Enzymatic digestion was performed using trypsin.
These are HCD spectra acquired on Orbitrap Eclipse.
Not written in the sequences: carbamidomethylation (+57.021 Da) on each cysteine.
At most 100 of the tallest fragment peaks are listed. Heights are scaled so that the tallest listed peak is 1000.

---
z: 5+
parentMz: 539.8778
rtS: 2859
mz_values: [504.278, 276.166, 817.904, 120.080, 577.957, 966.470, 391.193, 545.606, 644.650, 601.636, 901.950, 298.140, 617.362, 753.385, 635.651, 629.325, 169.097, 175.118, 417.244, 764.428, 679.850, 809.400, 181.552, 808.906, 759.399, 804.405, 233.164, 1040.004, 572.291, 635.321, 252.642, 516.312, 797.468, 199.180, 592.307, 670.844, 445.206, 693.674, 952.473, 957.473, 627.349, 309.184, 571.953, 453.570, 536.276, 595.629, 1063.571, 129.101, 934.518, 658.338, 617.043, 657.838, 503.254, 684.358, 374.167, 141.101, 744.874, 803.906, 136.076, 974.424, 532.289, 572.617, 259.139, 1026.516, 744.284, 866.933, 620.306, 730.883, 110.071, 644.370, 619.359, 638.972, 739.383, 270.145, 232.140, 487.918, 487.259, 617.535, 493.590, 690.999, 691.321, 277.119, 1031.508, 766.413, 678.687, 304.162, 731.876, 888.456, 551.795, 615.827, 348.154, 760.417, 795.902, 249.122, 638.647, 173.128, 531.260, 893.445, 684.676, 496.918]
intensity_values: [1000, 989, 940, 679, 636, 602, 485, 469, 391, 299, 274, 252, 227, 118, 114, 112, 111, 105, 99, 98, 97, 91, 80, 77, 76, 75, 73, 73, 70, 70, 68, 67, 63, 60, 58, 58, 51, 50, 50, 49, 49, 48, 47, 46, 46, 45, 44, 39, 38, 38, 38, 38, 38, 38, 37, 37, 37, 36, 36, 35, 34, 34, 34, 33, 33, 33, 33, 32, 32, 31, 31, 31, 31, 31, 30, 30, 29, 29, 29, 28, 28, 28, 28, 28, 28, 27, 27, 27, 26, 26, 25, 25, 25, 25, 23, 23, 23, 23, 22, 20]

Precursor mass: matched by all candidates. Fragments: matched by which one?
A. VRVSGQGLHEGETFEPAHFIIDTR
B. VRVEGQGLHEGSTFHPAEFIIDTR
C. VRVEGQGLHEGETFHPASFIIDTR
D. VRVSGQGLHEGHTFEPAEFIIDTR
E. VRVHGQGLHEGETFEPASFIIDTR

Final answer: D, VRVSGQGLHEGHTFEPAEFIIDTR. b and y ion matches: 17 for A, 18 for B, 13 for C, 25 for D and 12 for E.

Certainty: 0.99
Peak assignments:
| m/z | ion |
|---|---|
| 504.278 | y4 |
| 276.166 | y2 |
| 817.904 | b15++ |
| 120.080 | b2-NH3++ |
| 577.957 | b16+++ |
| 966.470 | b18++ |
| 391.193 | y3 |
| 545.606 | b15+++ |
| 644.650 | b18+++ |
| 601.636 | b17+++ |
| 901.950 | b17++ |
| 298.140 | EPA internal |
| 617.362 | y5 |
| 753.385 | b14++ |
| 629.325 | b12++ |
| 169.097 | PA internal |
| 175.118 | y1 |
| 764.428 | y6 |
| 679.850 | b13++ |
| 809.400 | b15-H2O++ 13C |
| 808.906 | b15-H2O++ |
| 1040.004 | b19++ |
| 252.642 | y4++ |
| 797.468 | b8 |
| 670.844 | b13-H2O++ |
| 445.206 | FEPA internal |
| 693.674 | b19+++ |
| 957.473 | b18-H2O++ |
| 309.184 | y5++ |
| 453.570 | b13+++ |
| 536.276 | parent-H2O^5 |
| 1063.571 | b10 |
| 934.518 | b9 |
| 374.167 | y3-NH3 |
| 141.101 | PA-CO internal |
| 744.874 | b14-NH3++ |
| 532.289 | b10++ |
| 259.139 | y2-NH3 |
| 110.071 | imm H |
| 277.119 | FE internal |
| 551.795 | b11-H2O++ |
| 348.154 | AEF internal |
| 249.122 | TF internal |
Likely also present: TPCQQELDQVLER, charge 3, m/z 539.26; its peaks: y2 304.162, y3 417.244, y4 516.312, y5 644.370, y6 759.399